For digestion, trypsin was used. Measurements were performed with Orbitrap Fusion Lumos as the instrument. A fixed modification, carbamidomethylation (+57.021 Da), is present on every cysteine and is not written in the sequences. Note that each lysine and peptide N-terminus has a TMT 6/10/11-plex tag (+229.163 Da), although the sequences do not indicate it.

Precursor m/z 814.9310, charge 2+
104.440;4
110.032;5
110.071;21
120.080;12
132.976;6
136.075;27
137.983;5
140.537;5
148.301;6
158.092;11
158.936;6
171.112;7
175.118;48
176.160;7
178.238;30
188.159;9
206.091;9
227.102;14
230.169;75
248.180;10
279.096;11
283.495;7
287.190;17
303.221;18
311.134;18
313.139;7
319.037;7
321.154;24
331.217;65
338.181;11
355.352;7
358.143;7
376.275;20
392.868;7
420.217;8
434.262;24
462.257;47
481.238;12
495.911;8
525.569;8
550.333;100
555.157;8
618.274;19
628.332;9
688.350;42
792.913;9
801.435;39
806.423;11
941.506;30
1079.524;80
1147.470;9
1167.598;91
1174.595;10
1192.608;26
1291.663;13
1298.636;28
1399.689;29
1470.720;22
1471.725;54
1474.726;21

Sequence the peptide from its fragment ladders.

For precursor m/z 814.9310 and charge 2+: neutral mass 1627.847 Da.

y series, reading in from the C-terminus, initial value water plus a proton (19.018):
y1 175.118: +156.100 = R
y2 338.181: +163.063 = Y
y4 550.333: +212.152 = a gap consistent with L/I + V
y ion 941.506: +391.173 = unidentified residues
y ion 1167.598: +226.092 = a gap consistent with E + P
y ion 1298.636: +131.038 = M
MH+ exceeds the last y ion by 330.22, corresponding to T with the terminal +229.16

For the b series, read from the N-terminus and start from a proton (1.007):
b1 331.217: +330.210 = T with the terminal +229.16
b2 462.257: +131.040 = M
b4 688.350: +226.093 = a gap consistent with E + P
b5 801.435: +113.085 = L/I
b7 1079.524: +278.089 = a gap consistent with D + Y, or F + M, or M + M(+15.99)
b8 1192.608: +113.084 = L/I
Difference between MH+ less water and the last b ion: 418.24 = unidentified residues

From b 1192.608, y 338.181 and the neutral mass: 99.07 = V

These singly charged ions give only part of the sequence: TM<gap 226.093>L<gap 278.089>LVYR. Any L could be I.

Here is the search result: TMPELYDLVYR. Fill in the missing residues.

- PE: calculated 226.095, observed 226.093
- YD: calculated 278.090, observed 278.089
Its calculated mass is 1627.848 Da, and the precursor gives 1627.847.

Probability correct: 99%
Identified fragments: 136.075 is imm. Y; 158.092 is y1-NH3; 175.118 is y1; 227.102 is PE internal; 230.169 is cleaved tag; 279.096 is YD internal; 303.221 is a1; 321.154 is y2-NH3; 331.217 is b1; 338.181 is y2; 358.143 is MPE internal; 434.262 is a2; 462.257 is b2; 550.333 is y4; 618.274 is PELYD internal; 688.350 is b4; 801.435 is b5; 806.423 is precursor-NH3²⁺; 941.506 is y7; 1079.524 is b7; 1167.598 is y9; 1174.595 is b8-H2O; 1192.608 is b8; 1298.636 is y10